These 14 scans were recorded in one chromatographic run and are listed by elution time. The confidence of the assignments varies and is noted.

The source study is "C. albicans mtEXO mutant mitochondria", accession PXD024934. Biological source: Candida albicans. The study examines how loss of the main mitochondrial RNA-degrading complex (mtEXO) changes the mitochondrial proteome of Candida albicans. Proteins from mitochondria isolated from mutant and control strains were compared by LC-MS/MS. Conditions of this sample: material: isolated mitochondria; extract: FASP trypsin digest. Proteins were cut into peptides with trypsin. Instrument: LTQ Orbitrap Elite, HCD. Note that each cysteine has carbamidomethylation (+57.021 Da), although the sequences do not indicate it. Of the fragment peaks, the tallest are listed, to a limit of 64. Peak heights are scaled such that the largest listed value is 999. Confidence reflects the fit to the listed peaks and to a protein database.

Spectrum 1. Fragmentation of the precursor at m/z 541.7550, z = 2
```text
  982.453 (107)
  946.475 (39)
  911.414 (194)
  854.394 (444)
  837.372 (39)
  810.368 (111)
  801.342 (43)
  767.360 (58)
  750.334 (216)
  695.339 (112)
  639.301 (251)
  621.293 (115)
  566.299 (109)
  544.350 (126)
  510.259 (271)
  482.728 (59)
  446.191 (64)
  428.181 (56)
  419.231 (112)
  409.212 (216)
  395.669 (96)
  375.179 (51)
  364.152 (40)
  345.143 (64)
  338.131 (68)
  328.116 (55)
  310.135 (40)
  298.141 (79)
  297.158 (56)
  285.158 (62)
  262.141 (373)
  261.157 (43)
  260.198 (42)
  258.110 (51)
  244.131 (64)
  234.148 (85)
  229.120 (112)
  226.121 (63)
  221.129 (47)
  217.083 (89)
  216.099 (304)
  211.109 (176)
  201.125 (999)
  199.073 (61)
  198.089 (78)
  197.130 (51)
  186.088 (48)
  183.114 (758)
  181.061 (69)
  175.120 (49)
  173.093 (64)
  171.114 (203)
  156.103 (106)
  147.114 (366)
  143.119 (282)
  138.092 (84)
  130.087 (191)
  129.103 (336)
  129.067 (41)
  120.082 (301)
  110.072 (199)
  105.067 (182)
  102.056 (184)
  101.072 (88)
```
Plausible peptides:
  EVSQETFDK [high]
Labelled peaks: a2 at 201.125; y7 at 854.394; y2 at 262.141; y1 at 147.114; y1-18 at 129.103; internal SQ at 216.099; imm. F at 120.082; y4 at 510.259; y5 at 639.301; y3 at 409.212; y6-17 at 750.334; y1-17 at 130.087; a1 at 102.056; b2-18 at 211.109; y5-18 at 621.293; b2 at 229.120; imm. Q at 101.072; b3-18 at 298.141; internal SQ-18 at 198.089; y2-18 at 244.131; internal SQE at 345.143; internal SQET at 446.191; y6 at 767.360; internal QE at 258.110; y6-18^2 at 375.179; internal TFD at 364.152; y7-17 at 837.372
Likely also present: VATDEFGQSK, charge 2, m/z 541.26; its peaks: b2 at 171.114; y2 at 234.148; y5 at 566.299; y6 at 695.339; y7 at 810.368; y8 at 911.414; y9 at 982.453

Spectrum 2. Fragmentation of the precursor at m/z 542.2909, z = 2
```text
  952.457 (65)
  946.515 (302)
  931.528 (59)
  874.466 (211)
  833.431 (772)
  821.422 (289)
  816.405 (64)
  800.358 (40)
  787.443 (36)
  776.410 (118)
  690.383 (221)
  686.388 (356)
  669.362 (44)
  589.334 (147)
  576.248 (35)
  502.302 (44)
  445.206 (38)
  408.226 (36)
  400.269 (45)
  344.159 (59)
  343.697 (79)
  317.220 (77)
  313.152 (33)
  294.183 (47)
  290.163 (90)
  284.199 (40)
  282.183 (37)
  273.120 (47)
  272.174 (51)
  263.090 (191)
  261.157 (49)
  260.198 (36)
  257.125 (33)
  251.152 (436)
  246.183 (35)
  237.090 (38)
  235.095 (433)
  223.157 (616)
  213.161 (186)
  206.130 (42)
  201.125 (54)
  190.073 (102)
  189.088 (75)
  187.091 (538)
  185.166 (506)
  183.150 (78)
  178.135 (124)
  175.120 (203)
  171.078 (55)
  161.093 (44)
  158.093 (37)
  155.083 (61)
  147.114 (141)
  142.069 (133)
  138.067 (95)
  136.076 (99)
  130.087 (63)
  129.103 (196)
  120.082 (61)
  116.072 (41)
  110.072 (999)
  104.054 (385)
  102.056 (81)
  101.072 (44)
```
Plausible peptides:
  HLGPNNYLR [high]
Labelled peaks: imm. H at 110.072; y7 at 833.431; a2 at 223.157; b2 at 251.152; y8 at 946.515; y1 at 175.120; y6 at 776.410; imm. Y at 136.076; b3-18 at 290.163; y7-17 at 816.405; y1-17 at 158.093
Likely also present: MMMTSGQAVK, charge 2, m/z 542.26; its peaks: y1 at 147.114; y2 at 246.183; b2 at 263.090; y3 at 317.220; y5 at 502.302; y6 at 589.334; y7 at 690.383; y8 at 821.422

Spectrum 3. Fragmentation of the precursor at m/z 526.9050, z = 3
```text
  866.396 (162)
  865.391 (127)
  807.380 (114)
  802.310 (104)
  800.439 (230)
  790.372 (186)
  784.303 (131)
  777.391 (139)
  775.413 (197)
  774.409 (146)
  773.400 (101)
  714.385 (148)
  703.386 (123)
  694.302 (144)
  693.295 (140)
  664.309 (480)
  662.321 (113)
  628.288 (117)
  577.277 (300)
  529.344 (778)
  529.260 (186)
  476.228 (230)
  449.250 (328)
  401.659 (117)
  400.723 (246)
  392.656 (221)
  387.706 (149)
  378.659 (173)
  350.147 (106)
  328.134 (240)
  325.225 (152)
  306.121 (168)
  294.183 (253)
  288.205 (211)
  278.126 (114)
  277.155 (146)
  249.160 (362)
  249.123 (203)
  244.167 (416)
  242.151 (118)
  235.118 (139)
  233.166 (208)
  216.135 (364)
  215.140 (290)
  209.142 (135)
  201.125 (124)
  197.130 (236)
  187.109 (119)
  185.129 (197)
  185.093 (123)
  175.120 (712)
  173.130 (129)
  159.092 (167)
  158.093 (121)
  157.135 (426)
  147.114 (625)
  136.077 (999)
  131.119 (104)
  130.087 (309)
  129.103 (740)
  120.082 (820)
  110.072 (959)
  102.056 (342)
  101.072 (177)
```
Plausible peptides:
  EGHPHDELSTWDR [high]
Labelled peaks: imm. H at 110.072; y1 at 175.120; y5 at 664.309; a1 at 102.056; y4 at 577.277; b6-18^2 at 328.134; y3 at 476.228; b7-18^2 at 392.656; b3-18 at 306.121; imm. W at 159.092; y6 at 777.391; b7-18 at 784.303; y1-17 at 158.093; y10^2 at 628.288; b7^2 at 401.659; internal PHD at 350.147; b7 at 802.310

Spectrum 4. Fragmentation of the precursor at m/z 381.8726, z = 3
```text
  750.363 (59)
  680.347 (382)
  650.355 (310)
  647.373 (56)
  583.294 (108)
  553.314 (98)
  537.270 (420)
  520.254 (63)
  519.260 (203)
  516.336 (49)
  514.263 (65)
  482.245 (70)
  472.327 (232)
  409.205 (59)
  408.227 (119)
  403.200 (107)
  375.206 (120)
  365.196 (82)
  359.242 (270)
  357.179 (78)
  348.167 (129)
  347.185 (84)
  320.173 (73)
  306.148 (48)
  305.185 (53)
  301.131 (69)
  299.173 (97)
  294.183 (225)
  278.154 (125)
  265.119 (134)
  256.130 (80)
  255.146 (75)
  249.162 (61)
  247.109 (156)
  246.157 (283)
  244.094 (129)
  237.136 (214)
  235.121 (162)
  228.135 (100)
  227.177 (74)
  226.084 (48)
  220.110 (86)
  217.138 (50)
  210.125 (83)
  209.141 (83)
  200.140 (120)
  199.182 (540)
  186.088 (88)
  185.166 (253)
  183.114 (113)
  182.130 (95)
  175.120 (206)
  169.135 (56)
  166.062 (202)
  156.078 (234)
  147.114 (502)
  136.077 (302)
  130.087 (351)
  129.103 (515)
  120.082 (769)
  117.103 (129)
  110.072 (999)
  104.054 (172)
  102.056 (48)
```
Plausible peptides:
  VQVHPTGFMK [high]
Labelled peaks: imm. H at 110.072; imm. F at 120.082; y1-18 at 129.103; y1 at 147.114; y6 at 680.347; y1-17 at 130.087; imm. M at 104.054; y2 at 278.154; a2 at 200.140; y5 at 583.294; internal PTGF at 403.200; b2 at 228.135; b2-18 at 210.125; internal QVH at 365.196; internal PTG at 256.130; y4 at 482.245; y9-17^2 at 514.263; y7^2 at 409.205; internal TGF at 306.148

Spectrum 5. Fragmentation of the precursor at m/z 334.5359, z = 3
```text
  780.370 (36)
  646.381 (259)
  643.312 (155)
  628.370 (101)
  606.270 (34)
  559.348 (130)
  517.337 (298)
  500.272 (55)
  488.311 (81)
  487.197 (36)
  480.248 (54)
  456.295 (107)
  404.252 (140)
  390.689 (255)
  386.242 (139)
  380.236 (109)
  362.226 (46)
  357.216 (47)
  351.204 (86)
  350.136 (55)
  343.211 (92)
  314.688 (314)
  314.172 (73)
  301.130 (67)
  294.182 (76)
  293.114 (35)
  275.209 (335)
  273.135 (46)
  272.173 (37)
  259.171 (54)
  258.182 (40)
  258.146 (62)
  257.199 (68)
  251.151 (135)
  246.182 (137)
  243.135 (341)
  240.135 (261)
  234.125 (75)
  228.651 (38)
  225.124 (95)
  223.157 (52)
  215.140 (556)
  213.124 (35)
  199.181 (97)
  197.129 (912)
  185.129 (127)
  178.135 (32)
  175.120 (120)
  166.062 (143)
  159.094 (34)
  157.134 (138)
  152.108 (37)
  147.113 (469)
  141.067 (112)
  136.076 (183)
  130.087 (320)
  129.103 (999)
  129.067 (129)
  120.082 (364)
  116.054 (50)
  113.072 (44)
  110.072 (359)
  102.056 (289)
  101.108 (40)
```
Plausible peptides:
  ELLELEKK [high]
Labelled peaks: y1-18 at 129.103; a2 at 215.140; y1 at 147.113; b2 at 243.135; y2 at 275.209; y1-17 at 130.087; y5-18^2 at 314.688; y4 at 517.337; a1 at 102.056; y5 at 646.381; y3 at 404.252; y3-18 at 386.242; y6^2 at 380.236; y5-18 at 628.370; b2-18 at 225.124; y2-18 at 257.199; internal ELEK at 500.272; y4^2 at 259.171; y2-17 at 258.182; imm. K at 101.108

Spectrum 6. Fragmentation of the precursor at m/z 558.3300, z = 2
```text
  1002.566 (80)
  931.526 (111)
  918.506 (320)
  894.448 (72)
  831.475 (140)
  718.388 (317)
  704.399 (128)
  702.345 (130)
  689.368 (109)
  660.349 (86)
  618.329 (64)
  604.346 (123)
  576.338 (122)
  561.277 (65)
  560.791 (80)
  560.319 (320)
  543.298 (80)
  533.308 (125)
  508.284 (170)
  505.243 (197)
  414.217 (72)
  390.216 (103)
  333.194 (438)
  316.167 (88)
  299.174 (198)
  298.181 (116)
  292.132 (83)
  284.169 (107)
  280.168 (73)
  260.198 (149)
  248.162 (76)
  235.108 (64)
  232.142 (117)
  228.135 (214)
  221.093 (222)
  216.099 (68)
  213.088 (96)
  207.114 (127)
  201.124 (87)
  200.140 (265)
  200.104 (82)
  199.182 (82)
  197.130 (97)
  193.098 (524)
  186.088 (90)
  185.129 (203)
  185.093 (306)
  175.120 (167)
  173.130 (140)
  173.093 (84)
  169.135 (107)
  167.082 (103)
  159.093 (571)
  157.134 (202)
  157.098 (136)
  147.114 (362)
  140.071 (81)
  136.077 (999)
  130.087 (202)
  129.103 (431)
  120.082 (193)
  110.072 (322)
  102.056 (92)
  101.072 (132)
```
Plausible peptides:
  IANIQSQLTK [fairly high]
Labelled peaks: y1-18 at 129.103; y1 at 147.114; b2 at 185.129; y1-17 at 130.087; a2 at 157.134; b3 at 299.174; imm. Q at 101.072; y6 at 704.399; y5 at 576.338; y8 at 931.526; y9 at 1002.566; y2 at 248.162
Likely also present: VPSINATVASR, charge 2, m/z 557.82; its peaks: y1 at 175.120; b2 at 197.130; y5 at 533.308; y6 at 604.346; y7 at 718.388; y8 at 831.475; y9 at 918.506

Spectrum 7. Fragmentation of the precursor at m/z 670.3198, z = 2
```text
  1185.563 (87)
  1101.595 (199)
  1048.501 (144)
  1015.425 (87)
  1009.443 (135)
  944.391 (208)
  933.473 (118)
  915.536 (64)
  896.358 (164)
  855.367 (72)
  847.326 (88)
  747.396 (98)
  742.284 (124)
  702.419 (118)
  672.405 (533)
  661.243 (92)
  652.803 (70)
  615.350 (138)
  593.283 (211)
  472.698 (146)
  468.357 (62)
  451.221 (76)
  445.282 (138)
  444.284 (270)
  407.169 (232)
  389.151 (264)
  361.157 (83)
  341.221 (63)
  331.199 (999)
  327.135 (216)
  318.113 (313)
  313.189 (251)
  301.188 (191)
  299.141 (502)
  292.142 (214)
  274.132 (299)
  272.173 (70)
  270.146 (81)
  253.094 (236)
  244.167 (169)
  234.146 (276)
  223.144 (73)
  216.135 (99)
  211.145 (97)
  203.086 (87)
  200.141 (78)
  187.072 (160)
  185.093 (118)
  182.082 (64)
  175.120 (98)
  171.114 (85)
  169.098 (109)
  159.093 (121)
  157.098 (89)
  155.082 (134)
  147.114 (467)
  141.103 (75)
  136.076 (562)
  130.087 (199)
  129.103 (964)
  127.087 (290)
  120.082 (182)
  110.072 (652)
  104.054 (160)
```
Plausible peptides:
  GPHDWSTDLPSK [high]
Labelled peaks: y3 at 331.199; y1-18 at 129.103; imm. H at 110.072; y1 at 147.114; b3-18 at 274.132; a2 at 127.087; y2 at 234.146; y4 at 444.284; y3-18 at 313.189; internal HD at 253.094; b4 at 407.169; b3 at 292.142; y10^2 at 593.283; y1-17 at 130.087; b8 at 896.358; y9 at 1048.501; b9 at 1009.443; b2 at 155.082; imm. W at 159.093; y8 at 933.473; internal PS at 185.093; y2-18 at 216.135; y7 at 747.396; internal LP at 211.145; internal PS-28 at 157.098; y10 at 1185.563

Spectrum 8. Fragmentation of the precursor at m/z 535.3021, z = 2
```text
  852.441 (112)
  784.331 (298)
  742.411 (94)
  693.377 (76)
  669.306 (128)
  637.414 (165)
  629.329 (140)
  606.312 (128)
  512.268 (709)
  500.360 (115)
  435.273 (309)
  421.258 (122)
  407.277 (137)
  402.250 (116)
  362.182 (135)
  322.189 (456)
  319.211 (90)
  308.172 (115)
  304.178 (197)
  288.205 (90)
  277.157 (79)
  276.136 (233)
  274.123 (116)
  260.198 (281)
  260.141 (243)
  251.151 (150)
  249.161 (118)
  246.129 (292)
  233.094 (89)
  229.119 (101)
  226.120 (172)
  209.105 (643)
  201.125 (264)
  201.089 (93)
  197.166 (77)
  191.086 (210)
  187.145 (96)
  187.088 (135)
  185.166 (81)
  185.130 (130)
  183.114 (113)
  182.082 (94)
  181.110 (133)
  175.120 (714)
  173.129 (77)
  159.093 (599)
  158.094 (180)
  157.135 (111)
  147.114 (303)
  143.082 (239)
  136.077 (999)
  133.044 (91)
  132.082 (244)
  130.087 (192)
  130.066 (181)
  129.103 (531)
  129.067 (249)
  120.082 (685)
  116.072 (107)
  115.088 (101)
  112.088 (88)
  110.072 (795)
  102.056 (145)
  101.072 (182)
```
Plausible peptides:
  EVVLDEPIR [fairly high]
Labelled peaks: y1 at 175.120; a2 at 201.125; y1-17 at 158.094; a1 at 102.056; y5 at 629.329; b2 at 229.119; y6 at 742.411; y2 at 288.205; imm. R-17 at 112.088

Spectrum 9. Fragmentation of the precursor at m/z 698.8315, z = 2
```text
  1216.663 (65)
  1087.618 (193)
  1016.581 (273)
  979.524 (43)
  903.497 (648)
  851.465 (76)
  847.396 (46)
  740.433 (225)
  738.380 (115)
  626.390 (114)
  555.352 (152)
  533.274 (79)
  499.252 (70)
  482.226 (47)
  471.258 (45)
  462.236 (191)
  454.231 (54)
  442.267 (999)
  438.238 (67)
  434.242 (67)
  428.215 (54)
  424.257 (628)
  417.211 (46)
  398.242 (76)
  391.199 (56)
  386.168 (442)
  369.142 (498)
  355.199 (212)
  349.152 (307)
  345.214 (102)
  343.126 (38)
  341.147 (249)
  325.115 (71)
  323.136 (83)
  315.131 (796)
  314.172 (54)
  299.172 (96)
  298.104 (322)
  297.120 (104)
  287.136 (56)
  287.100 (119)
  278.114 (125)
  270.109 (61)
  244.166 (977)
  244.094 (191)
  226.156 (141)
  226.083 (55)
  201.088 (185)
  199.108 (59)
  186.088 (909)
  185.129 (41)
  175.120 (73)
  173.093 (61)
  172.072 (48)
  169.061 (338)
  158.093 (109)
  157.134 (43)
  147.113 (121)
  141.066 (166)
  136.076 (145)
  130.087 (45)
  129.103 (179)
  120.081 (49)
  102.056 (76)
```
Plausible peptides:
  GNDMQIGTYIER [fairly high]
Labelled peaks: imm. Y at 136.076; b3 at 287.100; y6 at 738.380; y1-17 at 158.093; y7 at 851.465; imm. E at 102.056; y1 at 175.120; y2-17 at 287.136; b2 at 172.072; y8 at 979.524

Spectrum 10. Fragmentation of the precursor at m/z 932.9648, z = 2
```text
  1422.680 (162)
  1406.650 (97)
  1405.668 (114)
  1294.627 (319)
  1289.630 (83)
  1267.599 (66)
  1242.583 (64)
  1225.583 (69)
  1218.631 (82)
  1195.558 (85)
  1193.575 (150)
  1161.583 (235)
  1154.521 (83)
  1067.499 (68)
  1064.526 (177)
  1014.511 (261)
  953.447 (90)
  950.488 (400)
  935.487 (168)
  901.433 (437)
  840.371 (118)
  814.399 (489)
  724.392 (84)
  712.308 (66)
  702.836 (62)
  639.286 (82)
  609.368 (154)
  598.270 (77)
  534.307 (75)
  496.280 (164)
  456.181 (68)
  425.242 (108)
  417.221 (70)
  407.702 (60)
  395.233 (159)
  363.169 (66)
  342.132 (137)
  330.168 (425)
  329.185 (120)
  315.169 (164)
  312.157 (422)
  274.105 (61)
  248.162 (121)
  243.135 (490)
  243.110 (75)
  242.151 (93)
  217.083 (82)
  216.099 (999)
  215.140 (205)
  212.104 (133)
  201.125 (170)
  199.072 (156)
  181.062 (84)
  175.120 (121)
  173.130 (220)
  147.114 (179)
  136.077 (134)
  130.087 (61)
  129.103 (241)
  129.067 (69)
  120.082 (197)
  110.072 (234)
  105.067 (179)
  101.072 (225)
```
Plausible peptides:
  IESIQTENPEDLTFTK [high]
Labelled peaks: b2 at 243.135; b3 at 330.168; b3-18 at 312.157; y8 at 950.488; y11 at 1294.627; y1-18 at 129.103; imm. Q at 101.072; a2 at 215.140; imm. F at 120.082; y1 at 147.114; y9 at 1064.526; y4 at 496.280; y12 at 1422.680; y3 at 395.233; y5 at 609.368; y10 at 1193.575; internal PED at 342.132; y2 at 248.162; internal SIQ at 329.185; y12-17 at 1405.668; b4-18 at 425.242; y6 at 724.392; y12-18^2 at 702.836; y1-17 at 130.087

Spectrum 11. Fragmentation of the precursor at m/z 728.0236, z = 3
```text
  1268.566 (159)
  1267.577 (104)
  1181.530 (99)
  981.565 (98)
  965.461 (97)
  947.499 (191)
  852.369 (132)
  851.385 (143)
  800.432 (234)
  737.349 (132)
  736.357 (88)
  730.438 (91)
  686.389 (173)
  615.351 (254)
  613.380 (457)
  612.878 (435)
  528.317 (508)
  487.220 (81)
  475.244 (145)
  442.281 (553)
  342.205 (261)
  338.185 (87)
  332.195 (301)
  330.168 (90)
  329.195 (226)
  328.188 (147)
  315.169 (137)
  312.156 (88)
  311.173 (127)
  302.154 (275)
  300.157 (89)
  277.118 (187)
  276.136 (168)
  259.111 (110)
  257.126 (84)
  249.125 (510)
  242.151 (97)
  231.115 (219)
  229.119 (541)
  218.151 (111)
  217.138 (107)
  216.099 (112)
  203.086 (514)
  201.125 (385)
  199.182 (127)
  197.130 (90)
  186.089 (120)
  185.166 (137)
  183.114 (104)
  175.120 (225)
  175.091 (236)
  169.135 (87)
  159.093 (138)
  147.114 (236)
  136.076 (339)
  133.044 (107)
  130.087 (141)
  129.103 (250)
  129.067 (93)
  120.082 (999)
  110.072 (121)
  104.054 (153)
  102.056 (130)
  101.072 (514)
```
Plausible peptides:
  MAVFQECLQQFNASPVNAK [high]
Labelled peaks: imm. F at 120.082; imm. Q at 101.072; b2 at 203.086; y5 at 528.317; y2-17 at 201.125; y3 at 332.195; b3 at 302.154; y6 at 615.351; y1-18 at 129.103; a2 at 175.091; y1 at 147.114; y8 at 800.432; y9 at 947.499; y7 at 686.389; imm. M at 104.054; y1-17 at 130.087; y3-17 at 315.169; imm. E at 102.056; internal PVN at 311.173; y2 at 218.151; imm. C(cam) at 133.044

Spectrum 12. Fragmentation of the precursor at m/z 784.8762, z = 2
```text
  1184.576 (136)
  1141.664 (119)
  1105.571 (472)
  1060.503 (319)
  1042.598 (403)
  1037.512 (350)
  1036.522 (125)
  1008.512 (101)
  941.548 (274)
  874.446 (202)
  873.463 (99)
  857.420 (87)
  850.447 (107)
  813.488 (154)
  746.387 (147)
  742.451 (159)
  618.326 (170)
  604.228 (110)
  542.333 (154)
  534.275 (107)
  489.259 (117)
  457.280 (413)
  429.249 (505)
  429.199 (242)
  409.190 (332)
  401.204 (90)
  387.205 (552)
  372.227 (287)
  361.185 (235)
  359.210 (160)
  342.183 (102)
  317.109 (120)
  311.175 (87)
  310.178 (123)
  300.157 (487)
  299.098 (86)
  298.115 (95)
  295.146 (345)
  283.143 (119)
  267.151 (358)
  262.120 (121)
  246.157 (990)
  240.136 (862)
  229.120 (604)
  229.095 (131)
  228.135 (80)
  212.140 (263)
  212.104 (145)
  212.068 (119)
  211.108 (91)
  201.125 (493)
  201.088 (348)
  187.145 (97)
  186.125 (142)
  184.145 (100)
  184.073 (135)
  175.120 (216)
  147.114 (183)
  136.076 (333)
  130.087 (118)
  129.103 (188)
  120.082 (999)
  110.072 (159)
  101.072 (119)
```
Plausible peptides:
  DSNFPSAFAQELSR [medium]
Labelled peaks: imm. F at 120.082; y10 at 1105.571; y1 at 175.120; b3 at 317.109; imm. Q at 101.072; y7 at 850.447; y9 at 1008.512; b3-18 at 299.098

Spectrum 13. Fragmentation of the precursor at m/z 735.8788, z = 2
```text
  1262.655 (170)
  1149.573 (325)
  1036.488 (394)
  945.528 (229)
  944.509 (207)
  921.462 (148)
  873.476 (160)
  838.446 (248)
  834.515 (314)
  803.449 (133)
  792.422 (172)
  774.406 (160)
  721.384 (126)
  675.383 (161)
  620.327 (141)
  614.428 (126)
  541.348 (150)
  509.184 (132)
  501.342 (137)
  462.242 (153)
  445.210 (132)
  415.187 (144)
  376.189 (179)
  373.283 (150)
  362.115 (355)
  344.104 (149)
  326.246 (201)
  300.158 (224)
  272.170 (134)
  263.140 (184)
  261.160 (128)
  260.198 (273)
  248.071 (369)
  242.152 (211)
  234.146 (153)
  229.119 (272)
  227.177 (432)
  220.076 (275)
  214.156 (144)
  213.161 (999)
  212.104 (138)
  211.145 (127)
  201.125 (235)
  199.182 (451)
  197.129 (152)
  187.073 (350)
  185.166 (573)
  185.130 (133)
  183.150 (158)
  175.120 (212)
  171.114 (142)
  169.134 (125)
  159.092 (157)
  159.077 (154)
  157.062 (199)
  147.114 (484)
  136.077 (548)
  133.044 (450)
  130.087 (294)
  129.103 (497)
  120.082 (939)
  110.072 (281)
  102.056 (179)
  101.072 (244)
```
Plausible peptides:
  CSNFQGYLQILK [high]
Labelled peaks: imm. F at 120.082; imm. Y at 136.077; y1-18 at 129.103; y1 at 147.114; a1 at 133.044; b2 at 248.071; b3 at 362.115; y7 at 834.515; y1-17 at 130.087; a2 at 220.076; y2 at 260.198; imm. Q at 101.072; y3 at 373.283; b3-18 at 344.104; y4 at 501.342; b4 at 509.184; y5 at 614.428

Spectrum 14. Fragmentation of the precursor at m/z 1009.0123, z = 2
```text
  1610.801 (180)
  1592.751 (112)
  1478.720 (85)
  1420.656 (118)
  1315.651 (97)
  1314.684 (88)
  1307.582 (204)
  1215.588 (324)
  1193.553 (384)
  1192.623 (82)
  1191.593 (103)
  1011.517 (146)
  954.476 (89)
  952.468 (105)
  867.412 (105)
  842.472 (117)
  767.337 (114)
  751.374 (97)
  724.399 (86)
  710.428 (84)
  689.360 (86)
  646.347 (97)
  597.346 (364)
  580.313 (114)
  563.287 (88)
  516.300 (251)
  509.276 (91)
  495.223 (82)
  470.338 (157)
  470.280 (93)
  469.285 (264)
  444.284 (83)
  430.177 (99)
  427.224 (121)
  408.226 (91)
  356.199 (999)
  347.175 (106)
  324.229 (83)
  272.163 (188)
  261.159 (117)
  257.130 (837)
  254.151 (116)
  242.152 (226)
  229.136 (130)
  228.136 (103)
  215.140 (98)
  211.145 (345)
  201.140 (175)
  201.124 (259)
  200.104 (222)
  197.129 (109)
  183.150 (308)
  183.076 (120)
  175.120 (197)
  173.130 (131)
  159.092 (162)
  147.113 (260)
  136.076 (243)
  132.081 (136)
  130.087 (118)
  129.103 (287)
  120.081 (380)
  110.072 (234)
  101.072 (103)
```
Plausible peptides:
  IPLTDYVFNTEAHPFPR [fairly high]
Labelled peaks: imm. F at 120.081; b2 at 211.145; y10 at 1215.588; a2 at 183.150; y4 at 516.300; imm. Y at 136.076; imm. H at 110.072; y1 at 175.120; internal PLTD at 427.224; y13 at 1592.751; y16^2 at 952.468; b13^2 at 751.374; y8 at 954.476; y11 at 1314.684; y6 at 724.399; b3 at 324.229